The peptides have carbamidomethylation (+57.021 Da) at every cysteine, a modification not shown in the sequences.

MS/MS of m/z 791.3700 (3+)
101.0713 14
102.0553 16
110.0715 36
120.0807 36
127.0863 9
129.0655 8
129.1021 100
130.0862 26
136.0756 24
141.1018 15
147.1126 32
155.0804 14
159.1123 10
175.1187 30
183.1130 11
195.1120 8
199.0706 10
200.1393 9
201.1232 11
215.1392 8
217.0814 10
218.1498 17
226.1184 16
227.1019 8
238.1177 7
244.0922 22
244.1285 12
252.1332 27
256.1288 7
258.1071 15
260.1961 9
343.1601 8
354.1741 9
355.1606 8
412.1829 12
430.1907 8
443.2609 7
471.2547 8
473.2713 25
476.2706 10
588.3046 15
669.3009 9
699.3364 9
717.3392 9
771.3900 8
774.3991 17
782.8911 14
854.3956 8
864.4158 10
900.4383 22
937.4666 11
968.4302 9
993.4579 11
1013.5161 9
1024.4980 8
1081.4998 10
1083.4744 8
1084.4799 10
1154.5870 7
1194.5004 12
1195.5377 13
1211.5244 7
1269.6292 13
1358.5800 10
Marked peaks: y1 = 147.1126; y2 = 218.1498; y5 = 473.2713; y6 = 588.3046; y7 = 717.3392; y8 = 854.3956; y9 = 968.4302; y10 = 1083.4744; y11 = 1211.5244; y12 = 1358.5800; b2 = 244.1285; b4 = 471.2547; b7 = 771.3900; b8 = 900.4383; b9 = 1013.5161; y1-H2O = 129.1021; y1-NH3 = 130.0862; y2-H2O = 200.1393; y2-NH3 = 201.1232; y7-H2O = 699.3364; y11-NH3 = 1194.5004; b2-H2O = 226.1184; b2-NH3 = 227.1019; b3-H2O = 354.1741; b3-NH3 = 355.1606; a4 = 443.2609; internal GPT-H2O = 238.1177; internal GPT = 256.1288; internal DQV = 343.1601; internal TAQE = 430.1907; Q immonium = 101.0713; E immonium = 102.0553; H immonium = 110.0715; F immonium = 120.0807; y10 isotope = 1084.4799
Peptide: KDQVTAQEIFQDNHEDGPTAK selected as M+1
Assignment confidence: 0.85
Could also be: -
Modifications: none | Theoretical neutral mass: 2370.1088 Da | Explained intensity: 60% | Bond coverage: 14 of 20 | Protein: X-ray repair cross-complementing protein 5 (XRCC5, P13010) | Species: Homo sapiens | Residues whose order the peaks leave open: K1-D2, Q3-V4, T5-Q7, G17-T19

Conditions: Sample: Homo sapiens. Sample conditions: strain: HUVEC (primary human umbilical vein endothelial cells); material: endothelial cells; treatment: interleukin 1-beta; extract: nuclear protein fraction; method: label-free DDA, Q Exactive. Proteins were proteolysed with trypsin. Which fragmentation method? HCD.